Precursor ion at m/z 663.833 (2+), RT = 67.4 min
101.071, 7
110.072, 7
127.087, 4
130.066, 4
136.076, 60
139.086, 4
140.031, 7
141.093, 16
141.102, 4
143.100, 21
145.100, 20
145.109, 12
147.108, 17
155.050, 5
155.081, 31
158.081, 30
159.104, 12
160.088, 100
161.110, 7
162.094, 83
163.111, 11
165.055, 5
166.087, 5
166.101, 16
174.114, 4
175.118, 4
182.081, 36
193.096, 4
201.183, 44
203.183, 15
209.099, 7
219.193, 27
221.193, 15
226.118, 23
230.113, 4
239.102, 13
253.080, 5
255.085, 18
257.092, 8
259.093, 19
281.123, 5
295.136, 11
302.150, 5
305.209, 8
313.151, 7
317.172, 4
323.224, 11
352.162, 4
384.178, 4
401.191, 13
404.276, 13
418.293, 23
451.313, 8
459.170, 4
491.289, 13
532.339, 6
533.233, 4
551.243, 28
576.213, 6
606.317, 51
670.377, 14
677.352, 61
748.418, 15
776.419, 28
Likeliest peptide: (+304.21)-WDAVPGASGY
ID confidence: near certain
PTMs: an iTRAQ 8-plex tag on the N-terminus | Chemical formula: C54[13C]7H87N14[15N]O18 | Calculated mass: 1325.6559 Da | Explained intensity: 31% | Source protein: Collagen alpha-1(XIV) chain (COL14A1, Q05707) | Position in protein: 463-472 | Protein's organism: Homo sapiens | Measured neutral mass: 1325.651 Da | Order taken from the database: P5-S8
Assignments:
182.081 y1
239.102 y2
551.243 y6
491.289 b1
606.317 b2
677.352 b3
776.419 b4
533.233 y6-H2O
226.118 int. PGA
313.151 int. PGAS
136.076 Y immonium
305.209 tag ion

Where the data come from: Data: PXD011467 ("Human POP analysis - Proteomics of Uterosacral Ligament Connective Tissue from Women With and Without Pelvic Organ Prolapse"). organism=Homo sapiens. Tissue ground in liquid nitrogen, extracted in SDS/DTT/Tris buffer at 95 °C with sonication, tryptic digestion, iTRAQ labelling, LC-MS/MS on a Q Exactive. Sample details: material: uterosacral ligament connective tissue. Protein cleavage by trypsin. Instrument of acquisition: Q Exactive.